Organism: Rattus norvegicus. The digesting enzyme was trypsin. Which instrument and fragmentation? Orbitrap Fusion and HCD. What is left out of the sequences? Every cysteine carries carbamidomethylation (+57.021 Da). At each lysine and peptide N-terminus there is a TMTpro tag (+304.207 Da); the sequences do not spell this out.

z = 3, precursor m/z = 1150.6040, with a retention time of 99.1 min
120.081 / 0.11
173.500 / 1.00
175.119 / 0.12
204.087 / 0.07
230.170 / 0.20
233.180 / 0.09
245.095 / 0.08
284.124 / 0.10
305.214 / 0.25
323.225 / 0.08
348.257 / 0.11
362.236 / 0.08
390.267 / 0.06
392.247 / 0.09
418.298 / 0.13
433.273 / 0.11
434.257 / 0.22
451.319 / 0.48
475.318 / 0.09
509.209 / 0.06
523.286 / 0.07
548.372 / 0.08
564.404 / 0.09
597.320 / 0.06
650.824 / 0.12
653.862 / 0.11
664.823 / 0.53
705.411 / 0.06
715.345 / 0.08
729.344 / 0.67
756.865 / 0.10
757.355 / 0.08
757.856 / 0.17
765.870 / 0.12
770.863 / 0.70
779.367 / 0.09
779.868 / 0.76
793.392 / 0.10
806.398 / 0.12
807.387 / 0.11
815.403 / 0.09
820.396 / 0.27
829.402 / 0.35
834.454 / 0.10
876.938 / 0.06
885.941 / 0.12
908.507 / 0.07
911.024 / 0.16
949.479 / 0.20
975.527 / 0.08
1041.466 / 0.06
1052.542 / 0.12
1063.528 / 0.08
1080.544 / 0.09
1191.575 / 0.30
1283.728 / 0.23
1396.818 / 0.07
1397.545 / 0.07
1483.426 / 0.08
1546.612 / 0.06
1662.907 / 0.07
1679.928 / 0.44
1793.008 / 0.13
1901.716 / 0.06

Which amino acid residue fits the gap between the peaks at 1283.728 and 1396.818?
The distance between the peaks is 113.090, which fits the residue mass of leucine or isoleucine (L/I), 113.084.

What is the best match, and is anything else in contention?
EATVEDGGQHETVIPGELPLVQELTNTLR 99%

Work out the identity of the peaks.
y1 (175.119), y11 (1283.728), y12 (1396.818), y15 (1679.928), y16 (1793.008), b1 (434.257), b4 (705.411), b5 (834.454), b6 (949.479), b8 (1063.528), b9 (1191.575), b10²⁺ (664.823), b11²⁺ (729.344), b12²⁺ (779.868), b13²⁺ (829.402), b14²⁺ (885.941), y15-NH3 (1662.907), b12-H2O²⁺ (770.863), b13-H2O²⁺ (820.396), b14-H2O²⁺ (876.938), PGE internal (284.124), cleaved tag (305.214)

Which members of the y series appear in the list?
y1, y11, y12, y15 and y16.

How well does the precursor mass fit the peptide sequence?
Error in ppm: -3.1 (calculated m/z 1150.6076).

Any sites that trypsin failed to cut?
The peptide contains none.

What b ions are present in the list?
b1, b4, b5, b6, b8, b9, b10, b11, b12, b13 and b14.